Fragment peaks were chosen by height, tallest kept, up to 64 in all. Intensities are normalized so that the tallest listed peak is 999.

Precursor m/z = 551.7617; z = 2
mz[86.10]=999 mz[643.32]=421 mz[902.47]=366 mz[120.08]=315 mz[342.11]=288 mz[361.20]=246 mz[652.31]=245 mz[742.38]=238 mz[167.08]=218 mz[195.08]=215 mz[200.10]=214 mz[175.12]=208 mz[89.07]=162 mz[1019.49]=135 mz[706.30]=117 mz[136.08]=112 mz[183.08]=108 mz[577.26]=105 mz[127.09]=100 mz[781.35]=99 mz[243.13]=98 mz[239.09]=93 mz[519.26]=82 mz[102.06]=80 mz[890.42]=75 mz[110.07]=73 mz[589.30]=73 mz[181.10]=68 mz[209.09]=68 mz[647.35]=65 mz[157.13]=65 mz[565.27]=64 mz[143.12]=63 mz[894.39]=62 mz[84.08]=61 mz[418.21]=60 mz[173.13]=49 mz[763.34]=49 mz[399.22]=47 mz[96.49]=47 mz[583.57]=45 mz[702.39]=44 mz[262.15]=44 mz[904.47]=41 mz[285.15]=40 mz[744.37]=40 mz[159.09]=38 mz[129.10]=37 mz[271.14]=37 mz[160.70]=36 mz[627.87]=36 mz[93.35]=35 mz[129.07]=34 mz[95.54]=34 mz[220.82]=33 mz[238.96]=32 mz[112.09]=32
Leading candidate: (-17.03)-QPLESFNER
Est. probability: 0.99
Mods: cyclisation to pyroglutamate on the N-terminus
Monoisotopic mass: 1101.5091 Da
Precursor mass error: -0.2 ppm
Bonds covered: 5 of 8
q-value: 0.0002
Protein's organism: Pseudomonas aeruginosa
Precursor neutral mass: 1101.509 Da
Matched peaks: 86.10: imm(L/I) | 102.06: imm(E) | 112.09: imm(R-NH3) | 120.08: imm(F) | 175.12: y1 | 181.10: a2 | 209.09: b2 | 565.27: y4 | 652.31: y5 | 763.34: y6-H2O | 781.35: y6

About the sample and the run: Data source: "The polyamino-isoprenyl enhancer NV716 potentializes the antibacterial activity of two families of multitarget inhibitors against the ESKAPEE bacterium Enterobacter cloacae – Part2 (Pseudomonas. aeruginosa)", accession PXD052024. The sample was sourced from Pseudomonas aeruginosa BWHPSA046. Sample conditions: strain: PAO1; material: total cell lysate; extract: streptavidin enrichment of desthiobiotin-clicked proteins. Proteolysis: trypsin. Data were collected on Q Exactive Plus. The software merged each recognised isotope cluster into one peak at charge 1.